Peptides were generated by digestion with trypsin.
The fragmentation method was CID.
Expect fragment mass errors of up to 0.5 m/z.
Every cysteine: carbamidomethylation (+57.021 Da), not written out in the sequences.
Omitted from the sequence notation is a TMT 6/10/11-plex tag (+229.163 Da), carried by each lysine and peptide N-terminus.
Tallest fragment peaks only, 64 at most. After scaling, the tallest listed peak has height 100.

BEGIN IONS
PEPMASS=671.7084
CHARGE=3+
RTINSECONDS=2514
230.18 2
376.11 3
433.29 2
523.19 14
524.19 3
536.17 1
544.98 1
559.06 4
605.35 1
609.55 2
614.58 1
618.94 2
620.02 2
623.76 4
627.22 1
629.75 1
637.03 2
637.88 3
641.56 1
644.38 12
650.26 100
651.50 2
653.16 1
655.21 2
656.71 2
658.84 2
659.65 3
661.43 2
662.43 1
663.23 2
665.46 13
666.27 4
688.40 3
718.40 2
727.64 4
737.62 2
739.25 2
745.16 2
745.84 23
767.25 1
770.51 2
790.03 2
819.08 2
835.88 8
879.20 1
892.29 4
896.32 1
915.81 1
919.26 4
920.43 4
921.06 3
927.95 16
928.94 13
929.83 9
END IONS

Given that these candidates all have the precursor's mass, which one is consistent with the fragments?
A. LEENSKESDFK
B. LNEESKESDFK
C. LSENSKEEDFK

C, sequence LSENSKEEDFK. Per candidate, the matched b and y ions number 9 for A, 9 for B and 13 for C.

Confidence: 99%
Annotation:
m/z 376.11: y1
m/z 523.19: y2
m/z 727.64: y8++
m/z 835.88: y10++
m/z 559.06: b3
m/z 623.76: b7++
m/z 688.40: b8++
m/z 745.84: b9++
m/z 665.46: prec-H2O+++
m/z 524.19: y2 13C